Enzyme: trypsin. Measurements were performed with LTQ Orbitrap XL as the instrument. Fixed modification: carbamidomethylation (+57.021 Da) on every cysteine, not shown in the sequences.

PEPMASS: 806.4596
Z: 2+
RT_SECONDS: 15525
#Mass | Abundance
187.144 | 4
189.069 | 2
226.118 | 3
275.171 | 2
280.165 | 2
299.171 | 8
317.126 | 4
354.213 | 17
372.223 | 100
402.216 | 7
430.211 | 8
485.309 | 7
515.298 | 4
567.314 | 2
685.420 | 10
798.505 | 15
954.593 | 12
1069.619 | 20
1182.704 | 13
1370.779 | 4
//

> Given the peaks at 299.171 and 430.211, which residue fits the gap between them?
The gap comes to 131.040. The residue that fits is methionine (M), residue mass 131.040.

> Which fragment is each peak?
189.069 → int. GM
226.118 → int. PGA
275.171 → y3
299.171 → b4
354.213 → y4-18
372.223 → y4
402.216 → a5
430.211 → b5
485.309 → y5
685.420 → y7
798.505 → y8
954.593 → y10
1069.619 → y11
1182.704 → y12
1370.779 → y14

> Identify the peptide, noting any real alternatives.
1) AGIGMLDGVLSLIPGAK 99%